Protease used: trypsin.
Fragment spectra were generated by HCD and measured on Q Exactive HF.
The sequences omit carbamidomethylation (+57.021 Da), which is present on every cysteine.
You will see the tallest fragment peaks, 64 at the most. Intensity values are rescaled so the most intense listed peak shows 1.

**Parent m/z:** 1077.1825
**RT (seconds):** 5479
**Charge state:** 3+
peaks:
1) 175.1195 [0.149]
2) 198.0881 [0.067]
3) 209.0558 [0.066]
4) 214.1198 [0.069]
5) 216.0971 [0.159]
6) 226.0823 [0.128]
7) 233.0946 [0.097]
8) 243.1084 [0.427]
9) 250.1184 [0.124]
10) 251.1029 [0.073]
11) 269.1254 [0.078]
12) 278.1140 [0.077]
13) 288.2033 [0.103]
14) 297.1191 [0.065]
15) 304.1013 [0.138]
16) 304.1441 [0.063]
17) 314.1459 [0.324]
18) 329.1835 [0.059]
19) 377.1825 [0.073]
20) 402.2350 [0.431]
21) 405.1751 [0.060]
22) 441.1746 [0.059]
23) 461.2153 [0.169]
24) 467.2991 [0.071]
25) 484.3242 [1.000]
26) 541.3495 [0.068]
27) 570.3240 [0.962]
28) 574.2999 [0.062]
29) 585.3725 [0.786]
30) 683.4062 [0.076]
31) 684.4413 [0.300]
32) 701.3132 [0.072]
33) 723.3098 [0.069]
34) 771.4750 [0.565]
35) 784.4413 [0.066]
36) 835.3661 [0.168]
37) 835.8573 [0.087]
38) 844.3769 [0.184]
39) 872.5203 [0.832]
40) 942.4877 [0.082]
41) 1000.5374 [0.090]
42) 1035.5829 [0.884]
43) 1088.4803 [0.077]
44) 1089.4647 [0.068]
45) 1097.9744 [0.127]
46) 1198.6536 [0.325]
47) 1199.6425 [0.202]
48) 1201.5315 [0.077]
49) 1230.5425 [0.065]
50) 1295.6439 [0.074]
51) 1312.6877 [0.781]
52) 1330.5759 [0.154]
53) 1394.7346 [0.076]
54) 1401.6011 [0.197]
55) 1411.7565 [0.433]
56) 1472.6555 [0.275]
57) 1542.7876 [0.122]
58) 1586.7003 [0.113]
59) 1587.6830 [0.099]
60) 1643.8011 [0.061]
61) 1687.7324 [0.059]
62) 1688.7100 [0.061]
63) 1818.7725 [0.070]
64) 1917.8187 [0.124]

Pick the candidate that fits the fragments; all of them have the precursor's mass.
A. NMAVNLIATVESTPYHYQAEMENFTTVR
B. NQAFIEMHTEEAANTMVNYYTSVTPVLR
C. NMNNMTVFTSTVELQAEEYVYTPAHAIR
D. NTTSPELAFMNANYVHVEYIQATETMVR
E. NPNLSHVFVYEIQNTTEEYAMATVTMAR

B: NQAFIEMHTEEAANTMVNYYTSVTPVLR. Number of matched b and y ions: 1 for A, 27 for B, 2 for C, 2 for D and 1 for E.

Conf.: confident, 99%
Fragment matches: 175.1195 y(1); 198.0881 int NT-H2O; 214.1198 int VN; 216.0971 int NT; 226.0823 b(2)-NH3; 233.0946 int TM; 243.1084 b(2); 250.1184 int NY-CO; 278.1140 int NY; 288.2033 y(2); 297.1191 b(3)-NH3; 314.1459 b(3); 377.1825 int VNY; 441.1746 int NYY; 461.2153 b(4); 467.2991 y(4)-NH3; 484.3242 y(4); 574.2999 b(5); 585.3725 y(5); 684.4413 y(6); 701.3132 b(12)(2+); 771.4750 y(7); 835.3661 b(15)-H2O(2+); 835.8573 b(15)-NH3(2+); 844.3769 b(15)(2+); 872.5203 y(8); 1035.5829 y(9); 1089.4647 b(19)-NH3(2+); 1097.9744 b(19)(2+); 1198.6536 y(10); 1201.5315 b(10); 1295.6439 y(11)-NH3; 1312.6877 y(11); 1330.5759 b(11); 1394.7346 y(12)-NH3; 1401.6011 b(12); 1411.7565 y(12); 1472.6555 b(13); 1542.7876 y(13); 1586.7003 b(14); 1687.7324 b(15); 1818.7725 b(16); 1917.8187 b(17)